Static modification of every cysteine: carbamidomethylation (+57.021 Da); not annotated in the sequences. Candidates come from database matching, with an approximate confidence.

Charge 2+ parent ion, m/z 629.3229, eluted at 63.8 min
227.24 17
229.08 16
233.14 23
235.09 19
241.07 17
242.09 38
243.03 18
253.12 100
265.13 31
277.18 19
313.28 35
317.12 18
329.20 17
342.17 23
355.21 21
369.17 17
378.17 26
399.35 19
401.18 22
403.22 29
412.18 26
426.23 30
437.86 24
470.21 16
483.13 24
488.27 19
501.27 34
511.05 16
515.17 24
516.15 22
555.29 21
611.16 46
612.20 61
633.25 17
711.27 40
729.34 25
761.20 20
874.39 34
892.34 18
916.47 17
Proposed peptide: AAVSDALTYLFS (99%)
Backbone bonds with an ion: 6 of 11
Observed mass: 1256.631 Da
Ion assignments: y2 253.12, b8-H2O 711.27, b3 242.09, b9-H2O 874.39, b5-H2O 426.23, b8 729.34, b6 515.17, y2-H2O 235.09, b9 892.34, b4 329.20

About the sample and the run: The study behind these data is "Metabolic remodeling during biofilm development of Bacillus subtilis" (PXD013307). Derived from Bacillus subtilis subsp. subtilis NCIB 3610 = ATCC 6051 = DSM 10. The peptides come from proteins digested with trypsin. Which fragmentation method? HCD. Fragments were measured at unit resolution, so match them within 0.5 m/z.